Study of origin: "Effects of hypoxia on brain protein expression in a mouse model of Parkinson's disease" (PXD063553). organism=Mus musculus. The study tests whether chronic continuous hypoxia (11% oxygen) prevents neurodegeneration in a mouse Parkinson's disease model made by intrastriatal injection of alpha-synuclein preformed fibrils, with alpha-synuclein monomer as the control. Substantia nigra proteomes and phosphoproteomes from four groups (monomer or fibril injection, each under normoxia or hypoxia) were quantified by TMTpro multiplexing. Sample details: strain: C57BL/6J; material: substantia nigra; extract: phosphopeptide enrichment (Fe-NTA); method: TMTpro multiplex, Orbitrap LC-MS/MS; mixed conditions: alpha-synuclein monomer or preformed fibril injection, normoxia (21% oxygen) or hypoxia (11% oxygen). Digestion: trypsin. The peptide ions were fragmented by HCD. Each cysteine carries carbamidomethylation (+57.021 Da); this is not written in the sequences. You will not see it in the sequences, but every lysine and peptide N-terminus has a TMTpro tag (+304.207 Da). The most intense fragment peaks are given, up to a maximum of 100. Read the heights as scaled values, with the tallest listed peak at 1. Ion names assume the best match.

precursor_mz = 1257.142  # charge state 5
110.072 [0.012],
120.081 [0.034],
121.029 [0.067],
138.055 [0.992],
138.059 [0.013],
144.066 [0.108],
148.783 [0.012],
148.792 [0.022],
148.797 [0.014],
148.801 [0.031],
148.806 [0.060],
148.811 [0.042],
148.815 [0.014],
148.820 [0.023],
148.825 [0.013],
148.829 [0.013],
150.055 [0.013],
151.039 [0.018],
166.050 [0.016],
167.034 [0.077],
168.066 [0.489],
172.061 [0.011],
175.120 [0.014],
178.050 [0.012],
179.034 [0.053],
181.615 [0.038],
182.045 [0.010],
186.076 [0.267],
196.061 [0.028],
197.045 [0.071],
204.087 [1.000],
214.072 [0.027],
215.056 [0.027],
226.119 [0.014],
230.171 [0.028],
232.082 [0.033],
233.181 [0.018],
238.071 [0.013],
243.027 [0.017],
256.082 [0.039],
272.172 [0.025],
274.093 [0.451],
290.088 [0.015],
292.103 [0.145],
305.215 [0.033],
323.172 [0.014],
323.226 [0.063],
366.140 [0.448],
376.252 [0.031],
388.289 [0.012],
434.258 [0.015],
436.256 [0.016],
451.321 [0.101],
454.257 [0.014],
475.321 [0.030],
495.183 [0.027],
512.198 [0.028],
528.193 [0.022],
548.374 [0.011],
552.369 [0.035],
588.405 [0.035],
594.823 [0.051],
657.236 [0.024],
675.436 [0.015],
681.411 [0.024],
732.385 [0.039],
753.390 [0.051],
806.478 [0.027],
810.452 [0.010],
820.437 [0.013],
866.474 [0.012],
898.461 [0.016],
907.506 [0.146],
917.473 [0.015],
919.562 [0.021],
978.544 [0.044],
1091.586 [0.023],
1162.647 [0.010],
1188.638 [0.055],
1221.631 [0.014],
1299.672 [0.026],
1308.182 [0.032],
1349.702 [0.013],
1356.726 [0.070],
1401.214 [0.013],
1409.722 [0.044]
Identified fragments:
- 204.087: HexNAc oxonium
- 138.055: HexNAc fragment oxonium
- 168.066: HexNAc-2H2O oxonium
- 274.093: NeuAc-H2O oxonium
- 366.140: HexHexNAc oxonium
- 186.076: HexNAc-H2O oxonium
- 907.506: y5
- 292.103: NeuAc oxonium
- 144.066: HexNAc fragment oxonium
- 451.321: y1
- 1409.722: Y1++
- 978.544: y6
- 588.405: b3
- 552.369: y2
- 305.215: tag ion
- 1308.182: Y0++
- 376.252: b1
- 475.321: b2
- 512.198: HexHexNAcFuc oxonium
- 806.478: b5
- 657.236: HexHexNAcNeuAc oxonium
- 681.411: y3
- 528.193: Hex2HexNAc oxonium
- 919.562: b6
- 675.436: b4
- 454.257: y5++
- 1221.631: y8
- 1162.647: b8
- 810.452: y4
Suggested sequence: AVISMLNETMNEAPEETK carrying about 3664 Da of N-glycan of unsettled composition, taking the precursor as the M+2 isotope peak - good, 90%
Measured neutral mass: 6280.674 Da